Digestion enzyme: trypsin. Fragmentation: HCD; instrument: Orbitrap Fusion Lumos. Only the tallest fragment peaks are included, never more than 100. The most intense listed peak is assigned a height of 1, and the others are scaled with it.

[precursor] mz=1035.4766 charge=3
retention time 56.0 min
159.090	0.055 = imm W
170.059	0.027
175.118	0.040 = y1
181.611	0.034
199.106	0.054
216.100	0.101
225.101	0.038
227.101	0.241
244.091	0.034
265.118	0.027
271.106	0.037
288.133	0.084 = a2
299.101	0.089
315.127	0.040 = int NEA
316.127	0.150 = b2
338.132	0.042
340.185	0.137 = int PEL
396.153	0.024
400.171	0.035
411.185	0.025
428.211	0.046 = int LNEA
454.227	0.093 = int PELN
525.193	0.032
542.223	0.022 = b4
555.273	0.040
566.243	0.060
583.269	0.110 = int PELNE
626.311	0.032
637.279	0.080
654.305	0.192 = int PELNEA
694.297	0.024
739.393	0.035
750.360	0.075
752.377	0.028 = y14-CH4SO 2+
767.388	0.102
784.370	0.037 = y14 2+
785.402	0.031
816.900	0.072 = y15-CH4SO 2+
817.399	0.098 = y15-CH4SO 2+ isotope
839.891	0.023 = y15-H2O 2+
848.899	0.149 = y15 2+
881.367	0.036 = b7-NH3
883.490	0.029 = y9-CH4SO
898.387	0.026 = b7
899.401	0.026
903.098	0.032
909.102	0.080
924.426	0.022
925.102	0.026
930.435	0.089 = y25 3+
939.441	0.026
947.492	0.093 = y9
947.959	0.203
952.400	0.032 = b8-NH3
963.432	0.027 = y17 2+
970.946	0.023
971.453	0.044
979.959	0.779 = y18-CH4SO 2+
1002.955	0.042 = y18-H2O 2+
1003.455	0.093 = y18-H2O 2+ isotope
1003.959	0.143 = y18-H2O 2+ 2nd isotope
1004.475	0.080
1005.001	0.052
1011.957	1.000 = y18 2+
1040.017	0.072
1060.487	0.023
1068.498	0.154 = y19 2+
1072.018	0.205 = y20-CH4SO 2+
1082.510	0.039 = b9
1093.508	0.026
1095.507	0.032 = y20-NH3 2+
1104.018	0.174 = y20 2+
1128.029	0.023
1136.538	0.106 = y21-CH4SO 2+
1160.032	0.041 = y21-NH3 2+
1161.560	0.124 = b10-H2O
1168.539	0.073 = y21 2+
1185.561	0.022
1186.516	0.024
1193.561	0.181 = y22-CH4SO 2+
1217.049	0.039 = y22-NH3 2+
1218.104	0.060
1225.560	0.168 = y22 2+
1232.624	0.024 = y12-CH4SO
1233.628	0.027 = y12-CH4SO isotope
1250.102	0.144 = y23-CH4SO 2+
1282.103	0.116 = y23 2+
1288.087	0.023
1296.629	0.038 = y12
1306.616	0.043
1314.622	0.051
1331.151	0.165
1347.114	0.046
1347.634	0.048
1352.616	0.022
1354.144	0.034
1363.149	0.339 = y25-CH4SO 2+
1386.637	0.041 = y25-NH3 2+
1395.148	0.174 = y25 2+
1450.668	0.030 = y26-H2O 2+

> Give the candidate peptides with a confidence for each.
WEPELNEAIPNDERDTTM(+15.99)PAAM(+15.99)ATTLR
Chance of being right: 99%
Alternatives: none in contention